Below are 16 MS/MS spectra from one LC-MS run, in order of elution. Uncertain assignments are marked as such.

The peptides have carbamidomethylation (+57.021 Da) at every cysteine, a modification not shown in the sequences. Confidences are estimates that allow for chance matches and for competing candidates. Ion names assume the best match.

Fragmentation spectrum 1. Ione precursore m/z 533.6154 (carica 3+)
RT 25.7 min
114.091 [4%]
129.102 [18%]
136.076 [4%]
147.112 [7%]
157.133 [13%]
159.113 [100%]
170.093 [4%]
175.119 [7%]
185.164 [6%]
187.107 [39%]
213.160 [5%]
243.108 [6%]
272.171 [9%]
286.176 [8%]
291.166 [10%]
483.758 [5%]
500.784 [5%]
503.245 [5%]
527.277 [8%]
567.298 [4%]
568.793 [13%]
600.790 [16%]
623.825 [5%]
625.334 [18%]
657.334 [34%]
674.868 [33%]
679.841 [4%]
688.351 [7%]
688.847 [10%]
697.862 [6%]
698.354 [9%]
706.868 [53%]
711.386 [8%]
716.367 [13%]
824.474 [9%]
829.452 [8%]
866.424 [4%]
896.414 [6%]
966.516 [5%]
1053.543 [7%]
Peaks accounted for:
a2 159.113
y13 2+ 706.868
b2 187.107
y12 2+ 657.334
y13-CH4SO 2+ 674.868
y12-CH4SO 2+ 625.334
y1-H2O 129.102
y11 2+ 600.790
y11-CH4SO 2+ 568.793
y7 716.367
y3 291.166
y7-H2O 698.354
y10 2+ 527.277
b3 286.176
y8 829.452
y1 147.112
y10 1053.543
int(VL-CO) 185.164
y13-H2O 2+ 697.862
y9 2+ 483.758
y5 503.245
int(VL) 213.160
y9 966.516
Possible peptides:
* SVVLM(+15.99)SHLGRPDGSK (confident, 99%)
Share of listed intensity explained: 80%
Bond coverage: 10 of 14

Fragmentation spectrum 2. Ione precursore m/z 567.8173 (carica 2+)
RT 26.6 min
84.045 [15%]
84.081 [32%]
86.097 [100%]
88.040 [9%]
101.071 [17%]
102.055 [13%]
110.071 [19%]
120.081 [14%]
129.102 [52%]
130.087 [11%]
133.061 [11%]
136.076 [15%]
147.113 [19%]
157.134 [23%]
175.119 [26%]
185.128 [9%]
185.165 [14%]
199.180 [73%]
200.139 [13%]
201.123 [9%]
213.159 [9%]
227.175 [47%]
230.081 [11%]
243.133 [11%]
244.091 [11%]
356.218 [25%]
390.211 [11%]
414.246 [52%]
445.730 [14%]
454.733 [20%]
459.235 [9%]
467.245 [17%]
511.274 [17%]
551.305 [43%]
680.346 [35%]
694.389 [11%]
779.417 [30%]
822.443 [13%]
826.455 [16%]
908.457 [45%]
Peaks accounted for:
imm L/I 86.097
a2 199.180
y4 414.246
b2 227.175
y8 908.457
y5 551.305
y6 680.346
y7 779.417
y1 175.119
b3 356.218
y8 2+ 454.733
imm H 110.071
y9 2+ 511.274
imm E-H2O 84.045
y8-H2O 2+ 445.730
imm E 102.055
int(LE) 243.133
y7 2+ 390.211
Possible peptides:
* LLEVEHPAAR (confident, 99%)
Share of listed intensity explained: 63%
Bond coverage: 7 of 9

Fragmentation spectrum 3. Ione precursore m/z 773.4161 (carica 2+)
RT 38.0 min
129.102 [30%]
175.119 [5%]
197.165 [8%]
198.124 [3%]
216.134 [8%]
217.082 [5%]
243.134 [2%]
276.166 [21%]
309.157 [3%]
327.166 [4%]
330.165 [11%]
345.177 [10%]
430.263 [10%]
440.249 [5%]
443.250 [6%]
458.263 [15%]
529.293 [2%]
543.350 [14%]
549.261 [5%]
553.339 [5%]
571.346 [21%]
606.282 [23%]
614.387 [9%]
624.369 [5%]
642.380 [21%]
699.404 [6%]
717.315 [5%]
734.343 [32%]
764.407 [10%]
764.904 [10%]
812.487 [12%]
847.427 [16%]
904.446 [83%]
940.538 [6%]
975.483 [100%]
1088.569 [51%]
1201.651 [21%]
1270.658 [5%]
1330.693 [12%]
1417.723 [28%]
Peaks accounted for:
y10 975.483
y9 904.446
y11 1088.569
y7 734.343
y14 1417.723
y6 606.282
y12 1201.651
b6 642.380
b5 571.346
y2 276.166
y8 847.427
b4 458.263
a5 543.350
b8 812.487
y13 1330.693
int(SEL) 330.165
prec-NH3 2+ 764.904
a4 430.263
prec-H2O 2+ 764.407
b3 345.177
a6 614.387
b2 216.134
b9 940.538
int(SELL) 443.250
b7 699.404
y7-NH3 717.315
b13 1270.658
y5 549.261
b4-H2O 440.249
int(SE) 217.082
y1 175.119
b6-H2O 624.369
b5-H2O 553.339
b3-H2O 327.166
b2-H2O 198.124
int(EL) 243.134
Possible peptides:
* KSELLAGIQGSGETR (confident, 99%)
Share of listed intensity explained: 93%
Bond coverage: 12 of 14

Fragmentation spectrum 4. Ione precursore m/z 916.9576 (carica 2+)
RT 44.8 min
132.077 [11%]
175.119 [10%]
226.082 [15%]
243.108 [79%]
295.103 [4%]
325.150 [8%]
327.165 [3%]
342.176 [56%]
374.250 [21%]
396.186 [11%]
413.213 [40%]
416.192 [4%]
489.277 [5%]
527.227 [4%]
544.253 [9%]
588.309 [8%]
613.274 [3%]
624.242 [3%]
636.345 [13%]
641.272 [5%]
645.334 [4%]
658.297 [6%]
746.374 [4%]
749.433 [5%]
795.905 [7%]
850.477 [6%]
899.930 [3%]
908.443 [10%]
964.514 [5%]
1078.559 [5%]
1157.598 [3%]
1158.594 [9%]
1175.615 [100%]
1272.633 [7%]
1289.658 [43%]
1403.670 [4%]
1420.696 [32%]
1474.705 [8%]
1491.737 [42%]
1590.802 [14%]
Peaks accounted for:
y10 1175.615
b2 243.108
b3 342.176
y11 1289.658
y13 1491.737
b4 413.213
y12 1420.696
y3 374.250
b2-NH3 226.082
y14 1590.802
y5 636.345
b4-NH3 396.186
prec-NH3 2+ 908.443
y1 175.119
y10-NH3 1158.594
b5 544.253
y10 2+ 588.309
b3-NH3 325.150
y13-NH3 1474.705
y11-NH3 1272.633
y14 2+ 795.905
b6 658.297
y7 850.477
y4 489.277
y8 964.514
y9 1078.559
b6-NH3 641.272
y6 749.433
b5-NH3 527.227
y11 2+ 645.334
y13 2+ 746.374
y12-NH3 1403.670
int(VAMN) 416.192
y10-H2O 1157.598
Possible peptides:
* NQVAMNPNNTIFDAKR (confident, 99%)
Share of listed intensity explained: 96%
Bond coverage: 13 of 15

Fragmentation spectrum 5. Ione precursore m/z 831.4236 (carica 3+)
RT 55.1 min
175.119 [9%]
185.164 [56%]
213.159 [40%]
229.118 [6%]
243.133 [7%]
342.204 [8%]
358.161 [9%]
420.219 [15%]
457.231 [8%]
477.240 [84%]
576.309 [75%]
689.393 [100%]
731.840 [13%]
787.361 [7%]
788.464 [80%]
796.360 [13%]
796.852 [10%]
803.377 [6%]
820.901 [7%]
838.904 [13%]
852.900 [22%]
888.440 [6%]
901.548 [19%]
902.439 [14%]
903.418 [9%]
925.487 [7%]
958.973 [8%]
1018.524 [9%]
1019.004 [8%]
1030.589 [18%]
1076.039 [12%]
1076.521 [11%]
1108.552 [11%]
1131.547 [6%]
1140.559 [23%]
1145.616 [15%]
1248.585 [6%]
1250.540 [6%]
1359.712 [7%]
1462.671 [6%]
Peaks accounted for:
y7 689.393
y5 477.240
y8 788.464
y6 576.309
a2 185.164
b2 213.159
y21 2+ 1140.559
b15 2+ 852.900
y9 901.548
y10 1030.589
y4 420.219
y11 1145.616
b16 2+ 902.439
b14 2+ 796.360
b13 2+ 731.840
y20 2+ 1076.039
y21-CH4SO 2+ 1108.552
y19 2+ 1018.524
int(LED) 358.161
y1 175.119
b17 2+ 958.973
b4 457.231
b3 342.204
b14-H2O 2+ 787.361
y17 2+ 925.487
y13 1359.712
int(LE) 243.133
b11 1248.585
y21-H2O 2+ 1131.547
b13 1462.671
Possible peptides:
* VLEDADM(+15.99)SKKDVDEIVLVGGSTR (confident, 99%)
Share of listed intensity explained: 90%
Bond coverage: 15 of 22

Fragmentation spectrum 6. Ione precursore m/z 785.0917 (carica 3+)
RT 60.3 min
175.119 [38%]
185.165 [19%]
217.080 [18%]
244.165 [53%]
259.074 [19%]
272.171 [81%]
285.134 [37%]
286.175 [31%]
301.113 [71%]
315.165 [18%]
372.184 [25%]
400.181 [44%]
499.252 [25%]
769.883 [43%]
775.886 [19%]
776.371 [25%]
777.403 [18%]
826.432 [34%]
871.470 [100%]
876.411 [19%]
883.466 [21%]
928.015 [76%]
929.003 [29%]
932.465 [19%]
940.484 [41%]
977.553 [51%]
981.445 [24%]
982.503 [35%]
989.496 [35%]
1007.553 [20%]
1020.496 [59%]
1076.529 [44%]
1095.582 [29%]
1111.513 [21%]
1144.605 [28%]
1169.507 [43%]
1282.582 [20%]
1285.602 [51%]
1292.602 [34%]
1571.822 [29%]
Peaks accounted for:
y17 2+ 871.470
y18 2+ 928.015
b3 301.113
y19 2+ 977.553
b4 400.181
b22-NH3 2+ 1095.582
y15 1571.822
y10 1144.605
a4 372.184
b5 499.252
y9 1007.553
y15-H2O 2+ 777.403
Possible peptides:
* ANDVVIGLPSSGVHSNGFSLVRK (probable, 90%)
Share of listed intensity explained: 36%
Bond coverage: 7 of 22

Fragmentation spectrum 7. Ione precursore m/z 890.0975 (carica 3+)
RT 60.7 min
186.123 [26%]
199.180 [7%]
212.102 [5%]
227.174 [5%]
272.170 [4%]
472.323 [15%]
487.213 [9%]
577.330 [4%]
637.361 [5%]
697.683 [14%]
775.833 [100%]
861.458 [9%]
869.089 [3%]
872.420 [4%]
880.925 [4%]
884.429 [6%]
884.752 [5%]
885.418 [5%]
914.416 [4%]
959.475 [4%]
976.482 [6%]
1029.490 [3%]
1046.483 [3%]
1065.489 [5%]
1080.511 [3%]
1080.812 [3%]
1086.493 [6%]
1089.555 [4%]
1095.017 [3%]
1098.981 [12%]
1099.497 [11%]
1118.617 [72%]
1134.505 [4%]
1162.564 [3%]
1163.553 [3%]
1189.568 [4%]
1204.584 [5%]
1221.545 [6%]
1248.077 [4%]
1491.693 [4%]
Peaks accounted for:
b13 2+ 775.833
y10 1118.617
y4 472.323
b19 2+ 1098.981
int(LI-CO) 199.180
int(LI) 227.174
b20 2+ 1134.505
y19-NH3 2+ 1095.017
Possible peptides:
* GYLEDRRPSSNCDPYAVTDALIR (possible, 60%)

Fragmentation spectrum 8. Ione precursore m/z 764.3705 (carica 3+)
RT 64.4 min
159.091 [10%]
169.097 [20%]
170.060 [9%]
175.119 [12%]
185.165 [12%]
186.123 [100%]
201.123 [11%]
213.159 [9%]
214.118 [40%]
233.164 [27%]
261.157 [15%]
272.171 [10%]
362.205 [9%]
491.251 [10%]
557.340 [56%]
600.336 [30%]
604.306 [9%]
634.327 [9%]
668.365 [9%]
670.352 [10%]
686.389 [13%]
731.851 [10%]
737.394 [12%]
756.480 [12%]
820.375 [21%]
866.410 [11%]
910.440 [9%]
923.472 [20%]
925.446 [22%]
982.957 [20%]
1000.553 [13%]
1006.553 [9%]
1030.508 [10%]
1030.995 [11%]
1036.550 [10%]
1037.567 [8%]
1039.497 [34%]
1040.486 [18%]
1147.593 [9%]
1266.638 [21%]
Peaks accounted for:
a2 186.123
y5 557.340
b2 214.118
y18 2+ 1039.497
y16 2+ 925.446
y17 2+ 982.957
y6 686.389
y9 1000.553
int(VI-CO) 185.165
y18-NH3 2+ 1030.995
int(SI) 201.123
y18-H2O 2+ 1030.508
y10 1147.593
int(VI) 213.159
y6-H2O 668.365
Possible peptides:
* NVIDGDLCEQFNSIEPGKQK (probable, 90%)
Share of listed intensity explained: 52%
Bond coverage: 7 of 19

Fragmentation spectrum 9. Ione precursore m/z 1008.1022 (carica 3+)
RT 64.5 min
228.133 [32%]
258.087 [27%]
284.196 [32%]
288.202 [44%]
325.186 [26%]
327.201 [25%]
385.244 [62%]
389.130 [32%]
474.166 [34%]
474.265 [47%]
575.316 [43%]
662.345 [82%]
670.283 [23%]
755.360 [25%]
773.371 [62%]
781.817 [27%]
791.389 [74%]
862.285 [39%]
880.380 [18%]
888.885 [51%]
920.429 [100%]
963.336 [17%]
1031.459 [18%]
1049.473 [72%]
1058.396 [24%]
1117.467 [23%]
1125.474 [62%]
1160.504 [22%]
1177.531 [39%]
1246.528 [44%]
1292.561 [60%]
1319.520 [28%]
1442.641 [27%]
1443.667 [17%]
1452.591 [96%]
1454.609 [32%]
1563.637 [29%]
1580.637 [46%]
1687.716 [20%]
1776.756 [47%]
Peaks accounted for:
y8 920.429
y12 1452.591
y6 662.345
y7 791.389
y9 1049.473
y19 2+ 1125.474
b7 773.371
b4 385.244
y11 1292.561
y15 2+ 888.885
y4 474.265
y15 1776.756
y13 1580.637
b11 1246.528
y2 288.202
y5 575.316
y10 1177.531
int(PSCE) 474.166
int(PCM) 389.130
b3 284.196
int(VQ) 228.133
y13-NH3 1563.637
y22 2+ 1319.520
b13 1442.641
y13-H2O 2+ 781.817
int(PVQ) 325.186
b7-H2O 755.360
b10 1117.467
int(PSCEPV) 670.283
y10-NH3 1160.504
y15-NH3 2+ 880.380
y9-H2O 1031.459
Possible peptides:
* ALVTPCMPSCEPVQCDQEEESTGELR (confident, 99%)
Share of listed intensity explained: 88%
Bond coverage: 16 of 25

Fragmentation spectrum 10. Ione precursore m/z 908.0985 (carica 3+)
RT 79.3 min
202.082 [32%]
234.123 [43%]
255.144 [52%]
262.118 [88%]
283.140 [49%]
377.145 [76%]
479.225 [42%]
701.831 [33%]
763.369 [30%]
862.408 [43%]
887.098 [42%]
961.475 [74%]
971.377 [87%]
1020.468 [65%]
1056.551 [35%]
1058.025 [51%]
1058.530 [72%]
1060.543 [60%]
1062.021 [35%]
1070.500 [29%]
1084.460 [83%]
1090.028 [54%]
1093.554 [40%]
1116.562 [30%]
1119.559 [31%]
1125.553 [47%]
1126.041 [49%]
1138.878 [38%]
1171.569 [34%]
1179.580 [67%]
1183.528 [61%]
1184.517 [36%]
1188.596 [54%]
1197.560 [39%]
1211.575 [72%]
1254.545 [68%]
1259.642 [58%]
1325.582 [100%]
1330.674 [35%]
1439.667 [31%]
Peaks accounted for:
y12 1325.582
y9 971.377
y10 1084.460
y24 2+ 1211.575
y21-CH4SO 2+ 13C 1058.530
y10-CH4SO 1020.468
y21 2+ 1090.028
y21-CH4SO 2+ 1058.025
b4-H2O 283.140
y22 2+ 1125.553
y5 479.225
y11 1197.560
b3 202.082
y13 1439.667
y22-H2O 2+ 1116.562
b17 2+ 763.369
Possible peptides:
* GGSVGDAGGAADRVINQILTEM(+15.99)DGM(+15.99)GAK (probable, 90%)
Share of listed intensity explained: 43%
Bond coverage: 10 of 27
Probably mixed in: LDVGTAAQVVNGVVEGCK, charge 2, m/z 908.47; its peaks: y8 862.408, y9 961.475, y10 1060.543, y11 1188.596, y12 1259.642, y13 1330.674

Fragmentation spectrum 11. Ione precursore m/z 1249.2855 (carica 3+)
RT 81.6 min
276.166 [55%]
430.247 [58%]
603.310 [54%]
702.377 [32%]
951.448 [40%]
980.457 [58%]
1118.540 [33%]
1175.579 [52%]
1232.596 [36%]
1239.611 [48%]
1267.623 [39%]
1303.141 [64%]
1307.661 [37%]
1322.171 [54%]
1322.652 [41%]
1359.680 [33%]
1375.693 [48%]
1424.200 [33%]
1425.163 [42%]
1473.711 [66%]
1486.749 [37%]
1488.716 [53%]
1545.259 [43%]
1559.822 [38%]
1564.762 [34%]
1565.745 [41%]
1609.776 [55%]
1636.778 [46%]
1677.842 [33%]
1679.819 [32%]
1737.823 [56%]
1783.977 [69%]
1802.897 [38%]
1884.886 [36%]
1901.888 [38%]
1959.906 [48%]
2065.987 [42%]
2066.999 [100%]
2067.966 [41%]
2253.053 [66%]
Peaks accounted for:
y25 2+ 1303.141
y30 2+ 1609.776
y28 2+ 1488.716
y10 1175.579
y12 1375.693
y29 2+ 1545.259
y24 2+ 1267.623
y14 1559.822
y17 1802.897
y27 2+ 1424.200
y26 2+ 1359.680
Possible peptides:
* LAEDVELEEIAAETHGHVGADLASLCSEAALQQIR (probable, 90%)
Share of listed intensity explained: 26%
Bond coverage: 11 of 34

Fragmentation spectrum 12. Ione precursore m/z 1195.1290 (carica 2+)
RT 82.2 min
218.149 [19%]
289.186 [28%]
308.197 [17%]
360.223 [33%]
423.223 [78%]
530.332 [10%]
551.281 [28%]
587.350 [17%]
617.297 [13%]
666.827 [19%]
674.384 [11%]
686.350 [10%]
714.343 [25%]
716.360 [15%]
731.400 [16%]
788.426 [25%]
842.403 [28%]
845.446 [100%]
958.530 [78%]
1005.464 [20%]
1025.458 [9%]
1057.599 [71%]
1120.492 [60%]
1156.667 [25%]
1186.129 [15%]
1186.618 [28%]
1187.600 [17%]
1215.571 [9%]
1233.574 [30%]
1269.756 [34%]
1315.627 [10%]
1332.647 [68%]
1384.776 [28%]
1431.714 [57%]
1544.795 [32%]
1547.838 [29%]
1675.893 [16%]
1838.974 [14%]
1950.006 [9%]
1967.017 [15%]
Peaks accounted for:
y11 845.446
y12 958.530
b4 423.223
y13 1057.599
b11 1332.647
b9 1120.492
b12 1431.714
y15 1269.756
y4 360.223
b13 1544.795
b10 1233.574
y17 1547.838
b5 551.281
b7 842.403
y3 289.186
y16 1384.776
prec-NH3 2+ 1186.618
b6 714.343
y10 788.426
y14 1156.667
b8 1005.464
y2 218.149
y7 587.350
b3 308.197
y18 1675.893
y9 731.400
y20 1967.017
y19 1838.974
y8 674.384
a6 686.350
y6 530.332
b11-NH3 1315.627
y20-NH3 1950.006
b10-H2O 1215.571
Possible peptides:
* PPIDQYQYDLVVLGGGSGGLAAAK (confident, 99%)
Share of listed intensity explained: 92%
Bond coverage: 19 of 23

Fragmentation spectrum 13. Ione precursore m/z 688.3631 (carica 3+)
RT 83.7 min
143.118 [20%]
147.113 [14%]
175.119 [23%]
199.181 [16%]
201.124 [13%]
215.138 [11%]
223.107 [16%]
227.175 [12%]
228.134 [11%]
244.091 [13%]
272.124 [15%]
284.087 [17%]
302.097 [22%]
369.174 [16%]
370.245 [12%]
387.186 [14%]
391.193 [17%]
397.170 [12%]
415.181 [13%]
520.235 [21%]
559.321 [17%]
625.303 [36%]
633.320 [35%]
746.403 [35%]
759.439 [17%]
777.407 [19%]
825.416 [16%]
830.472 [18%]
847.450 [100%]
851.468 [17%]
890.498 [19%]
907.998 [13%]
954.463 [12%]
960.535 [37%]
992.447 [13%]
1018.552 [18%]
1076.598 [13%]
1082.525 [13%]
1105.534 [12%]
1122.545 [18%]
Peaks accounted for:
y5 625.303
y1 175.119
a2 143.118
y3 391.193
y7 825.416
y9 1082.525
y8 954.463
b3 228.134
Possible peptides:
* GLGGILLEDIQESLPHSER (probable, 90%)
Share of listed intensity explained: 19%
Bond coverage: 7 of 18
Probably mixed in: EGDLLTLLESER, charge 2, m/z 687.86; its peaks: b3 302.097, b4 415.181, y4 520.235, y5 633.320, y6 746.403, y7 847.450, y8 960.535

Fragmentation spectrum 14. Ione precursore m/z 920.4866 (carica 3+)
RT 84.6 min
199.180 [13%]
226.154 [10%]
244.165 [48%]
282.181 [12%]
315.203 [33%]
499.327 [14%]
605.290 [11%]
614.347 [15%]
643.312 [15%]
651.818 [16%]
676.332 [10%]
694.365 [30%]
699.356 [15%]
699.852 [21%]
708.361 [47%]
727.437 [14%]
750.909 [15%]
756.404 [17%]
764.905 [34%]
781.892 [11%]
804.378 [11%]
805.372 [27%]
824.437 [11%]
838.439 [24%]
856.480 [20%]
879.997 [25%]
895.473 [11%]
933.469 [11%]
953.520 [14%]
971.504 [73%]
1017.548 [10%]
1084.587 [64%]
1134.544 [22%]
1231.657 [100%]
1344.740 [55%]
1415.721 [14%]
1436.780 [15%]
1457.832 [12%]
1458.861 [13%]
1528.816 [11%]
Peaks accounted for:
y11 1231.657
y9 971.504
y10 1084.587
y12 1344.740
y2 244.165
b13 2+ 708.361
b14 2+ 764.905
y3 315.203
b7 805.372
b15 2+ 838.439
b10 1134.544
b13-NH3 2+ 699.852
y8 856.480
b12 2+ 651.818
b12-NH3 2+ 643.312
y6 614.347
b13-H2O 2+ 699.356
y5 499.327
b13 1415.721
y7 727.437
int(PAI) 282.181
y13 1457.832
b14 1528.816
b5 605.290
b8 933.469
y2-H2O 226.154
b6 676.332
Possible peptides:
* KAFEEAEKNSPAIIFIDELDAIAPK (confident, 99%)
Share of listed intensity explained: 79%
Bond coverage: 16 of 24

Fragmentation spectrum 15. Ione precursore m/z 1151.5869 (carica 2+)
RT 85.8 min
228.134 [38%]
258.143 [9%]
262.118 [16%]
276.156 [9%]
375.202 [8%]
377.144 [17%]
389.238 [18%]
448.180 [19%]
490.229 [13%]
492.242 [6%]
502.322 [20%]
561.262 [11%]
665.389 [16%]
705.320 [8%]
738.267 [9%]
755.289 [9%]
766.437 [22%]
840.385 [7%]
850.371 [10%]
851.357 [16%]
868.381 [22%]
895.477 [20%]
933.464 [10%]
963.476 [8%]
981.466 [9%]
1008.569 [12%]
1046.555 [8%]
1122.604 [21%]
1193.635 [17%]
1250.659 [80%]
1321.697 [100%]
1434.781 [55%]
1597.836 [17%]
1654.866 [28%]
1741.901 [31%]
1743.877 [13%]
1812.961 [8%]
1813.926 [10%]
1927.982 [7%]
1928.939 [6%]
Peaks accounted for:
y12 1321.697
y11 1250.659
y13 1434.781
b2 228.134
y16 1741.901
y15 1654.866
b8 868.381
y6 766.437
y9 1122.604
y7 895.477
y4 502.322
int(NFDA) 448.180
y3 389.238
y10 1193.635
y14 1597.836
int(NFD) 377.144
int(NF) 262.118
b8-NH3 851.357
y5 665.389
b4 490.229
y8 1008.569
b5 561.262
b8-H2O 850.371
b9 981.466
y2-H2O 258.143
y2 276.156
b3 375.202
b7 705.320
a8 840.385
Possible peptides:
* INFDASGYIAGANIETYLLEK (confident, 99%)
Share of listed intensity explained: 87%
Bond coverage: 18 of 20

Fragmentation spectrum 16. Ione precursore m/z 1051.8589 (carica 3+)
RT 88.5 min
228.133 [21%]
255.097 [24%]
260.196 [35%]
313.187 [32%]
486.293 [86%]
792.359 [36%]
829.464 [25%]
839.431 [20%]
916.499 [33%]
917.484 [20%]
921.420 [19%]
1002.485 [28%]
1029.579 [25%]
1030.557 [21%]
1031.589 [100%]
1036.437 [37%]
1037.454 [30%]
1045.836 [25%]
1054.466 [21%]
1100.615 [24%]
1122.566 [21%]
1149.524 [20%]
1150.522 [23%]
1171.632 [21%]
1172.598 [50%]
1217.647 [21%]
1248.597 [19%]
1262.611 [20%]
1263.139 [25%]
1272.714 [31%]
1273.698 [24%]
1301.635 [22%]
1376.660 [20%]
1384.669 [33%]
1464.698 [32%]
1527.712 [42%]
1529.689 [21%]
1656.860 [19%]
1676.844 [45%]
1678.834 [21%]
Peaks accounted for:
y10 1172.598
y12 1464.698
y8 1002.485
prec-H2O 3+ 1045.836
y11 1301.635
Possible peptides:
* RTLSSSTQASIEIDSLYEGIDFYTSITR (possible, 60%)

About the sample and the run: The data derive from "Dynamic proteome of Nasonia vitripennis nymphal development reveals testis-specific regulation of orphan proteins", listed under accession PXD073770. The material is from Nasonia vitripennis. Enzyme: trypsin. The instrument was Q Exactive HF.